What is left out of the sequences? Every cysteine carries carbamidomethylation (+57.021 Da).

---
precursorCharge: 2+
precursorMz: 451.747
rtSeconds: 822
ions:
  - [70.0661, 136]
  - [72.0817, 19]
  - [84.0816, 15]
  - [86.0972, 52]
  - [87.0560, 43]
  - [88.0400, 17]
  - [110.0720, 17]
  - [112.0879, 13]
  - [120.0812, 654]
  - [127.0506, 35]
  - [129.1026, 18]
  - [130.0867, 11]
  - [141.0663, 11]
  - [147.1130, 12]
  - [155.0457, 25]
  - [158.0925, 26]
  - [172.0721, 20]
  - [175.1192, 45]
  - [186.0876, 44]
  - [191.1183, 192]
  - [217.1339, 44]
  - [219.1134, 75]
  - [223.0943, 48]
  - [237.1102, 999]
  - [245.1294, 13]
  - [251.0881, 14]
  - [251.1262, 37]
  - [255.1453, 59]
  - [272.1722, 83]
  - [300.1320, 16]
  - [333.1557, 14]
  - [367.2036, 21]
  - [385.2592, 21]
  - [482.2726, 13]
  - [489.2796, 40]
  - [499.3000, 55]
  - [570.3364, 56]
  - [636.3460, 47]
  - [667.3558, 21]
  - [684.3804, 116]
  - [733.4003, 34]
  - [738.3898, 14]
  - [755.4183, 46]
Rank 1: FANANIPR
Chance of being right: 0.99
PTMs: none; Elemental formula: C40H63N13O11; Monoisotopic mass: 901.4770 Da; Intensity explained: 54%; Bond coverage: 7 of 7; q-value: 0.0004; Organism: Nitrospira moscoviensis; Observed mass: 901.479 Da; Order taken from the database: none
Peak identities:
70.07 imm P
86.10 imm L/I
87.06 imm N
112.09 imm R-NH3
120.08 imm F
158.09 y1-NH3
175.12 y1
186.09 AN internal
191.12 a2
219.11 b2
255.15 y2-NH3
272.17 y2
300.13 NAN internal
333.16 b3
385.26 y3
482.27 y4-NH3
499.30 y4
570.34 y5
667.36 y6-NH3
684.38 y6
738.39 y7-NH3
755.42 y7

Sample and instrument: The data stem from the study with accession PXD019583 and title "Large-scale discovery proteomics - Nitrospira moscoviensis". The sample originates from Nitrospira moscoviensis. Cleavage enzyme: trypsin. These spectra were measured on Q Exactive.